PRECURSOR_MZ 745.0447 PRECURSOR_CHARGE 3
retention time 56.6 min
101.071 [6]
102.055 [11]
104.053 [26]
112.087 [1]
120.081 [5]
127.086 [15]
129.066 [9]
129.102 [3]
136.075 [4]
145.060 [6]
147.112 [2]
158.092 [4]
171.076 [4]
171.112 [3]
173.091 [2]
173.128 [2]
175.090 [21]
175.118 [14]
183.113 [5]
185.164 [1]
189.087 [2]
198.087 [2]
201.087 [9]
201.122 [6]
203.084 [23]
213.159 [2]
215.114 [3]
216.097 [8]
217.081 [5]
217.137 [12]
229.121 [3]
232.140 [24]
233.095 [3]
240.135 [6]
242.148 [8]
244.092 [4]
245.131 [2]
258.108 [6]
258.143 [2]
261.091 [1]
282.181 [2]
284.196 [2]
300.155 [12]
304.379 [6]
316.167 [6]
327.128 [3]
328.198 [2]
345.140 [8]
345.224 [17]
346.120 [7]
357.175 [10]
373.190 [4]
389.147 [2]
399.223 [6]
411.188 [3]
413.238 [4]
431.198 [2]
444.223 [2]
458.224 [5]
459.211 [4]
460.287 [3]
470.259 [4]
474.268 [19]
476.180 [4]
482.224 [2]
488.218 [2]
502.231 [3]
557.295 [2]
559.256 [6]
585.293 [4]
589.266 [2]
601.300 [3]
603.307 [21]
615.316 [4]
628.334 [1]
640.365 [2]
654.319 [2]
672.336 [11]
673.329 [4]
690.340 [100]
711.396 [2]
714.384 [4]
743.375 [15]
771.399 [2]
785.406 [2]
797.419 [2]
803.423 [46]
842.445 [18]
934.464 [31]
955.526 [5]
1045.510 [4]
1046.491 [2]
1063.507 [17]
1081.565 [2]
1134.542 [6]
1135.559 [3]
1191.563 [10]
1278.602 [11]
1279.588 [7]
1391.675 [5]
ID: AMLQDLAVLSGAEMISEELGR
How sure: 0.99
Alternatives: nothing close
Modified residues: none | Chemical formula: C94H161N25O33S2 | Calculated mass: 2232.1130 Da | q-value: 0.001
Fragment ions: 175.12 y1; 232.14 y2; 345.22 y3; 474.27 y4; 603.31 y5; 690.34 y6; 803.42 y7; 934.46 y8; 1063.51 y9; 1134.54 y10; 1191.56 y11; 1278.60 y12; 1391.68 y13; 203.08 b2; 316.17 b3; 444.22 b4; 559.26 b5; 672.34 b6; 743.38 b7; 842.45 b8; 955.53 b9; 158.09 y1-NH3; 215.11 y2-NH3; 328.20 y3-NH3; 229.12 y4-NH3++; 585.29 y5-H2O; 785.41 y7-H2O; 175.09 a2; 129.07 internal GA; 145.06 internal SG; 171.11 internal AV; 173.09 internal AE-CO; 173.13 internal LS-CO; 183.11 internal LS-H2O; 185.16 internal VL-CO; 189.09 internal SE-CO; 198.09 internal SGA-H2O; 201.09 internal AE; 201.12 internal LS; 213.16 internal VL; 216.10 internal SGA; 217.08 internal SE; 217.14 internal ML-CO; 233.10 internal EM-CO; 240.14 internal LSG-H2O; 242.15 internal LQ; 244.09 internal QD; 245.13 internal ML; 258.11 internal GAE; 258.14 internal LSG; 261.09 internal EM; 284.20 internal LAV; 300.16 internal DLA; 345.14 internal SGAE; 357.18 internal LQD; 373.19 internal MLQ; 389.15 internal GAEM; 399.22 internal DLAV; 459.21 internal ISEE; 470.26 internal LQDL; 488.22 internal MLQD; 101.07 Q immonium; 102.06 E immonium; 104.05 M immonium; 112.09 R-NH3 immonium

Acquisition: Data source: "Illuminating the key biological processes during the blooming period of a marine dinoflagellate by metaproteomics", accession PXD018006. The sample is from Prorocentrum donghaiense. Sample conditions: material: cells (field phytoplankton); setting: coastal sea, dinoflagellate bloom area; extract: tryptic peptides, high-pH reversed-phase fraction. Cleaved with trypsin. Fragment spectra were generated by HCD and measured on Q Exactive HF.